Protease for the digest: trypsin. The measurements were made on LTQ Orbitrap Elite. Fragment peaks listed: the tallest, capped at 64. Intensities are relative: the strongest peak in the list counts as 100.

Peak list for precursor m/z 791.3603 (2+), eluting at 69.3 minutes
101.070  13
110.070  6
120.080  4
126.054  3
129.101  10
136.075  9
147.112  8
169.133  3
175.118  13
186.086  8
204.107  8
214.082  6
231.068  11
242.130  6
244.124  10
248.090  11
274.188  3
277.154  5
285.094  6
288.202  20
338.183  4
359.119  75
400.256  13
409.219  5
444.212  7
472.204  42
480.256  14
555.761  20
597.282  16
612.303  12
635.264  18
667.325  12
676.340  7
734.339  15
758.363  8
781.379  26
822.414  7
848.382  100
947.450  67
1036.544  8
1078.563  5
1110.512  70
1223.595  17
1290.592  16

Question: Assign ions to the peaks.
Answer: b8 848.38, b3 359.12, y10 1110.51, y9 947.45, b4 472.20, y10++ 555.76, b5 635.26, y11 1223.60, y5 597.28, b6 734.34, y1 175.12, immonium Q 101.07, y11++ 612.30, immonium Y 136.08, a4 444.21, y12++ 676.34, immonium H 110.07, y3 409.22, internal LY 277.15, y2 338.18

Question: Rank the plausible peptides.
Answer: DDQLYVGGHGMAYR [0.99]

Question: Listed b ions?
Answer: b3, b4, b5, b6 and b8.

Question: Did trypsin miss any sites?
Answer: Zero.

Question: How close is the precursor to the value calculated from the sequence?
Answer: Calculated m/z: 791.3594; error: +1.2 ppm.

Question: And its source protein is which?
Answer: Apyrase-1 isoform 2 (apy-1.2, G4WZX5), residues 158 to 171 (not unique: other genes encoding it, 1).